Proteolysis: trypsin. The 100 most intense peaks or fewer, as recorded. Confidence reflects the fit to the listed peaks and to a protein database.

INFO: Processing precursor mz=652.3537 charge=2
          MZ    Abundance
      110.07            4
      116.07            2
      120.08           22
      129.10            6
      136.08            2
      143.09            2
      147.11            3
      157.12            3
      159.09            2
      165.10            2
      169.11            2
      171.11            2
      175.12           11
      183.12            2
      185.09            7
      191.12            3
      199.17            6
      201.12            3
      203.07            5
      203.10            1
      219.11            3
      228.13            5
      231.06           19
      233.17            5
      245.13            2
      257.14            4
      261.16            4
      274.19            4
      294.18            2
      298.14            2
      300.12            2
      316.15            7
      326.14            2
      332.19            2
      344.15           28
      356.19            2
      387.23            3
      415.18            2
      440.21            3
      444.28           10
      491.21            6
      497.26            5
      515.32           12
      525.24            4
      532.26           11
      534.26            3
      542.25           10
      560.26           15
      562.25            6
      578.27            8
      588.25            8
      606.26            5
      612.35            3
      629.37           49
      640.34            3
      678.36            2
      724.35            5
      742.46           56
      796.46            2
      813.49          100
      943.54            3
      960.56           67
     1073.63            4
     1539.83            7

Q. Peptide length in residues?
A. 12 residues long.

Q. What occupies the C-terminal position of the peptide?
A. R (arginine).

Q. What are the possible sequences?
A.
#1 DDLFAINAGIVR (firm)

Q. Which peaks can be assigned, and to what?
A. 120.08 is immonium F; 171.11 is int. GI; 175.12 is y1; 191.12 is int. FA-CO; 203.07 is a2; 219.11 is int. FA; 231.06 is b2; 261.16 is int. LF; 274.19 is y2; 316.15 is a3; 326.14 is b3-H2O; 344.15 is b3; 356.19 is int. INAG; 491.21 is b4; 534.26 is a5; 562.25 is b5; 612.35 is y6-NH3; 629.37 is y6; 742.46 is y7; 796.46 is y8-NH3; 813.49 is y8; 943.54 is y9-NH3; 960.56 is y9